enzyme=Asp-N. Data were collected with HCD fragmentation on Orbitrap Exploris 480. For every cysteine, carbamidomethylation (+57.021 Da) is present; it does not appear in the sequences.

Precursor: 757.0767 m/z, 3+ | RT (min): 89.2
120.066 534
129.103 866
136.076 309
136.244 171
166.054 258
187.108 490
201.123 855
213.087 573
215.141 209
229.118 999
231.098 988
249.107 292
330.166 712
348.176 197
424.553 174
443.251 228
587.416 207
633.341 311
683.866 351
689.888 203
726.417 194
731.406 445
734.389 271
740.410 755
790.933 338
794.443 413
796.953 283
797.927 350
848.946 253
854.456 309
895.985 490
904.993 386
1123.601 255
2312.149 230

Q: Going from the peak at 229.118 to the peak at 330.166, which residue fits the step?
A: Gap: 101.048 | Match: threonine (T) | Residue mass: 101.048

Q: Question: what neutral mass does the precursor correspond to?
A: A neutral mass of 2268.208 Da follows from (m/z − 1.00728) × 3.

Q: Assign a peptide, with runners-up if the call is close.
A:
* DITPPKETLQKDVEITIVET, probability 99%

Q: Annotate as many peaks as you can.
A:
| m/z | ion |
|---|---|
| 120.066 | y1 |
| 201.123 | a2 |
| 215.141 | internal-IT |
| 229.118 | b2 |
| 231.098 | y2-H2O |
| 249.107 | y2 |
| 330.166 | b3 |
| 348.176 | y3 |
| 443.251 | y4-H2O |
| 683.866 | b12++ |
| 797.927 | b14++ |
| 854.456 | b15++ |
| 895.985 | b16-H2O++ |
| 904.993 | b16++ |
| 1123.601 | b10 |

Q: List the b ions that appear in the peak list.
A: b2, b3, b10, b12, b14, b15 and b16.

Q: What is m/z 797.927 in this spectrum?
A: The signal at m/z 797.927 corresponds to b14++, namely the first 14 residues (DITPPKETLQKDVE), charge 2+.

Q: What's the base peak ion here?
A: You are looking at b2 at m/z 229.118, which corresponds to the first 2 residues (DI), charge 1+.